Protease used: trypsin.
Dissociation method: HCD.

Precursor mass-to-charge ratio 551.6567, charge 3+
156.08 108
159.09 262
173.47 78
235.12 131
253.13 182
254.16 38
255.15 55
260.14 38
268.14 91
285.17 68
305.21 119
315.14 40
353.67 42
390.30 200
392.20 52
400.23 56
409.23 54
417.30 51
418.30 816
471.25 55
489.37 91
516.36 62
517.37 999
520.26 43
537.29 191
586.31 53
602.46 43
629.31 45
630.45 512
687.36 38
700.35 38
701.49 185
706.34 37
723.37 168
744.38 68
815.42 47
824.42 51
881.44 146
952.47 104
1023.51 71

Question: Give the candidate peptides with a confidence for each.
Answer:
  [iTRAQ8plex]-LVLAAGTWQRPH (confidence 0.99)

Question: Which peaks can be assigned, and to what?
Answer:
  156.08 y1
  159.09 immonium W
  235.12 y2-H2O
  253.13 y2
  254.16 internal-RP
  285.17 internal-QR
  305.21 tag ion
  315.14 internal-WQ
  353.67 y5-NH3++
  390.30 a1
  392.20 y3-NH3
  409.23 y3
  418.30 b1
  471.25 internal-WQR
  489.37 a2
  517.37 b2
  520.26 y4-NH3
  537.29 y4
  602.46 a3
  630.45 b3
  701.49 b4
  706.34 y5-NH3
  723.37 y5
  824.42 y6
  881.44 y7
  952.47 y8
  1023.51 y9

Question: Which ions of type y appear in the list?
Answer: y1, y2, y3, y4, y5, y6, y7, y8 and y9.

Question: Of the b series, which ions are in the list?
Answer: b1, b2, b3 and b4.

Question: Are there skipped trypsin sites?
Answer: No.